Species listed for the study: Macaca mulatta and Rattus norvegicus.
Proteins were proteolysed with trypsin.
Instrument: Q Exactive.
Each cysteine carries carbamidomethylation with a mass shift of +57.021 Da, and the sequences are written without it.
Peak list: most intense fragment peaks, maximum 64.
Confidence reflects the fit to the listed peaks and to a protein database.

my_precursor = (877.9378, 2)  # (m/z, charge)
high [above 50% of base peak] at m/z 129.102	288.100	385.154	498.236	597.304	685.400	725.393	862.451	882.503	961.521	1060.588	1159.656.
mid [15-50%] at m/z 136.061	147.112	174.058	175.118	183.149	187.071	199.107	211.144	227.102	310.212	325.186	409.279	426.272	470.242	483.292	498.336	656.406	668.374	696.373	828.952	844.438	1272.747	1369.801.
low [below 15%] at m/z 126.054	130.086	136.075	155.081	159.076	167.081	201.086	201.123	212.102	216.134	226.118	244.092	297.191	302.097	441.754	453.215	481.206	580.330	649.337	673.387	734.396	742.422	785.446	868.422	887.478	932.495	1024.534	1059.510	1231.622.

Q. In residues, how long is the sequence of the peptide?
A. 17 amino acid residues.

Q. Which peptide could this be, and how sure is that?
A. (+42.01)-MNPIVVVHGGGAGPIS(+79.97)K [99%]

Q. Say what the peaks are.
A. y_1-H2O (129.102) | y_1-NH3 (130.086) | y_1 (147.112) | internal-GP (155.081) | b_1 (174.058) | internal-PI-CO (183.149) | internal-PI (211.144) | internal-NP (212.102) | y_2-H3PO4 (216.134) | internal-AGP (226.118) | b_2 (288.100) | internal-PIV (310.212) | internal-NPI (325.186) | b_3 (385.154) | internal-PIVV (409.279) | y_4-H3PO4 (426.272) | a_4 (470.242) | b_4-NH3 (481.206) | y_5-H3PO4 (483.292) | b_4 (498.236) | y_13-H3PO4++ (580.330) | b_5 (597.304) | y_8-H3PO4 (668.374) | y_15-H3PO4++ (685.400) | b_6 (696.373) | y_9-H3PO4 (725.393) | y_16-H3PO4++ (742.422) | prec-H3PO4++ (828.952) | y_10-H3PO4 (862.451) | b_8 (932.495) | y_11-H3PO4 (961.521) | y_12-H3PO4 (1060.588) | y_13-H3PO4 (1159.656) | b_13 (1231.622) | y_14-H3PO4 (1272.747) | y_15-H3PO4 (1369.801)

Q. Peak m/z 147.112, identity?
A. Assignment for m/z 147.112: y_1, i.e. the last residue (K), charge 1+.